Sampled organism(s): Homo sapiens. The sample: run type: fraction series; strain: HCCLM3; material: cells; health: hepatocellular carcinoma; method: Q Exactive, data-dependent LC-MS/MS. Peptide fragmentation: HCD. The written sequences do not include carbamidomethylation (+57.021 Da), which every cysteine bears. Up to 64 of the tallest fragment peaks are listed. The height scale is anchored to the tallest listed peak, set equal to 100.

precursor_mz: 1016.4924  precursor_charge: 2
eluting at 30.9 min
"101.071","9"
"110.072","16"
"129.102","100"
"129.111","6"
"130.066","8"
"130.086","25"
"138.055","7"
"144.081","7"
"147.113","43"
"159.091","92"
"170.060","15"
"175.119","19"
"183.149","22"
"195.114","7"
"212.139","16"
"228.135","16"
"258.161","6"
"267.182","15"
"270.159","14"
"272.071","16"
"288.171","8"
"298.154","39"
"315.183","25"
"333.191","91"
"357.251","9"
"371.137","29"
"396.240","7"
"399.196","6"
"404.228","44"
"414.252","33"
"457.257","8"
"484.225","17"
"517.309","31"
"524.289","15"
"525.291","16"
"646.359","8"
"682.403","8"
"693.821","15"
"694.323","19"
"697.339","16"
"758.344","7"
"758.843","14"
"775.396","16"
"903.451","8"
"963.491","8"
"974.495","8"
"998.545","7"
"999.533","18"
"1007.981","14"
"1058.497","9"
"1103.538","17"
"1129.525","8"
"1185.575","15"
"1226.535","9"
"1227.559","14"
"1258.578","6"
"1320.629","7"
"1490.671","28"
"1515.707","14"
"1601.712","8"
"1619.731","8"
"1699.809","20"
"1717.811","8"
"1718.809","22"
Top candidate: KWVQGNTDEAQEELAWK
ID confidence: confident, 99%
Modified residues: none | Monoisotopic mass: 2030.9698 Da | Mass error: +0.2 ppm | Share of listed intensity explained: 65% | Bond coverage: 12 of 16 | Protein's organism: Homo sapiens | Stretches of unproven order: K1-W2, G5-D8
Marked peaks: 101.07 (Imm-Q); 129.10 (y1-H2O); 130.09 (y1-NH3); 147.11 (y1); 159.09 (Imm-W); 228.14 (VQ internal); 298.15 (b2-NH3); 315.18 (b2); 333.19 (y2); 396.24 (b3-H2O); 399.20 (VQGN internal); 404.23 (y3); 414.25 (b3); 517.31 (y4); 524.29 (b4-H2O); 525.29 (b4-NH3); 646.36 (y5); 693.82 (b12++); 694.32 (b12++ isotope); 758.34 (b13++); 775.40 (y6); 903.45 (y7); 974.50 (y8); 1007.98 (p-NH3++); 1058.50 (b9); 1103.54 (y9); 1129.53 (b10); 1490.67 (y13); 1601.71 (y14-NH3); 1699.81 (b15); 1717.81 (y15)